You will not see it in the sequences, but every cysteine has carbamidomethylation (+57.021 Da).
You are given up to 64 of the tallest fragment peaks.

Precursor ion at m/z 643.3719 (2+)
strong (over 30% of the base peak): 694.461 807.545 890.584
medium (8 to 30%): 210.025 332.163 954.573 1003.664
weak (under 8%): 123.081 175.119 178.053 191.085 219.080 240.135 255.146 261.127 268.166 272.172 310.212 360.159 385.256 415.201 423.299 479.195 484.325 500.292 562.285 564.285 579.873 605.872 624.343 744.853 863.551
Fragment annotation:
- 175.119: y1
- 191.085: a2
- 219.080: b2
- 255.146: y2-NH3
- 261.127: int(IM(ox))
- 268.166: b3-CH4SO
- 272.172: y2
- 310.212: int(PLV)
- 332.163: b3
- 385.256: y3
- 415.201: b4-CH4SO
- 423.299: int(LPLV)
- 479.195: b4
- 484.325: y4
- 694.461: y6
- 807.545: y7
- 890.584: y8-CH4SO
- 954.573: y8
- 1003.664: y9-CH4SO
Potential peptides:
1) M(ox)AIM(ox)LPLVIPR | 0.99
Molecular formula: C58H104N14O14S2 | Calculated mass: 1284.7298 Da | Precursor mass error: -0.4 ppm | Bonds covered: 8 of 10 | Protein's organism: Chlamydomonas reinhardtii | Precursor neutral mass: 1284.729 Da | Stretches of unproven order: M1-A2, P6-L7

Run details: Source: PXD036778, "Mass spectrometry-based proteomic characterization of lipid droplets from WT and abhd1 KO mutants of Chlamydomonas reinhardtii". The sample comes from Chlamydomonas reinhardtii. Conditions of this sample: material: isolated lipid droplets; treatment: nitrogen starvation; genotype: wild type. Peptides were produced with trypsin as the protease. Acquisition instrument: Q Exactive HF.